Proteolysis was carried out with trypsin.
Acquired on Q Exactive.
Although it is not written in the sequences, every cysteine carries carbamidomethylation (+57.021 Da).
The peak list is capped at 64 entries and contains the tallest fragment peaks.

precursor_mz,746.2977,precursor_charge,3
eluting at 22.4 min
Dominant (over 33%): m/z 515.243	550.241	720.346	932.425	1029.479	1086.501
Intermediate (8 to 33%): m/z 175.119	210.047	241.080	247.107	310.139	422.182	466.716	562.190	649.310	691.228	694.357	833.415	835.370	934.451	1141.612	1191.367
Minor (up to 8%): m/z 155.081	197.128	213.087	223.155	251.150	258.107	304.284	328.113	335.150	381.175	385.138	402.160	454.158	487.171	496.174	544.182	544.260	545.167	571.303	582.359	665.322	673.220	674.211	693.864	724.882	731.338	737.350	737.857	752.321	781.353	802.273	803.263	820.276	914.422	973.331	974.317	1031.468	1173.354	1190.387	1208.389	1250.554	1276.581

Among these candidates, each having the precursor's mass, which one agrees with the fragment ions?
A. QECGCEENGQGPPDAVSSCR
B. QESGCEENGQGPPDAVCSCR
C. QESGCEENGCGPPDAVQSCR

Answer: C

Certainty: confident
Assigned peaks:
- 932.425: y8
- 515.243: y9 2+
- 1029.479: y9
- 1086.501: y10
- 720.346: y6
- 550.241: y4
- 422.182: y3
- 649.310: y5
- 835.370: y7
- 310.139: int PPD
- 175.119: y1
- 466.716: y8 2+
- 1191.367: b11-NH3
- 562.190: b5
- 241.080: b2-NH3
- 691.228: b6
- 155.081: int GP
- 258.107: b2
- 402.160: b4
- 820.276: b7
- 545.167: b5-NH3
- 802.273: b7-H2O
- 335.150: y2
- 1208.389: b11
- 974.317: b9-NH3
- 385.138: b4-NH3
- 381.175: int PPDA
- 213.087: int PD
- 973.331: b9-H2O
- 673.220: b6-H2O
- 544.182: b5-H2O
- 328.113: b3-NH3
- 1190.387: b11-H2O
- 914.422: y8-H2O
- 674.211: b6-NH3